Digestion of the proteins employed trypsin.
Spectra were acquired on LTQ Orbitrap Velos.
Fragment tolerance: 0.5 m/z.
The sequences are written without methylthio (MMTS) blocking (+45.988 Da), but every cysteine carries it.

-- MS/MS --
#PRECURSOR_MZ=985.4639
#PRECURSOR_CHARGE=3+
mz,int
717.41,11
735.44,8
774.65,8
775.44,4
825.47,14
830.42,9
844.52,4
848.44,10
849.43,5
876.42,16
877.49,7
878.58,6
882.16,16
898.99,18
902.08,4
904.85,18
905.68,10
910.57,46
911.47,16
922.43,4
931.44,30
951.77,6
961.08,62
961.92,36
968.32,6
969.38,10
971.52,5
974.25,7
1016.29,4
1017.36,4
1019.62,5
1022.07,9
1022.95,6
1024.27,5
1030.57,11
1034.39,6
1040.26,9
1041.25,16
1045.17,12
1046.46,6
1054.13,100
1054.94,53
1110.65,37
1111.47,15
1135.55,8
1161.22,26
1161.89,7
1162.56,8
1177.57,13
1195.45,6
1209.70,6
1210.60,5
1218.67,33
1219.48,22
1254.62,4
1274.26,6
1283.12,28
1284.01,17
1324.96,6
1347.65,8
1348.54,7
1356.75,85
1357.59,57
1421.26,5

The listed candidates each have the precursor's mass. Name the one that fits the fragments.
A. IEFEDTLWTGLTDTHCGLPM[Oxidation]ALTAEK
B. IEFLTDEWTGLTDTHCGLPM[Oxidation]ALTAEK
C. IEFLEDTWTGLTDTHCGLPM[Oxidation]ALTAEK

A. Counting the matched b and y ions gives 22 for A, 18 for B and 18 for C.

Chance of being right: 99%
Peak identities: 717.41 -> y13++ or b6-H2O; 735.44 -> b6; 774.65 -> y21+++ or y14++; 825.47 -> y15++; 830.42 -> b7-H2O; 848.44 -> b7; 849.43 -> b7 isotope; 876.42 -> y8; 877.49 -> y8 isotope; 882.16 -> y16++; 904.85 -> y24+++; 910.57 -> y17++; 961.08 -> y18++; 971.52 -> y9-H2O; 1034.39 -> b8; 1040.26 -> b18++; 1045.17 -> y19-H2O++; 1046.46 -> y10; 1054.13 -> y19++; 1110.65 -> y20++; 1135.55 -> b9; 1161.22 -> y21++; 1177.57 -> y11-H2O; 1195.45 -> y11; 1218.67 -> y22++; 1283.12 -> y23++; 1356.75 -> y24++; 1421.26 -> y25++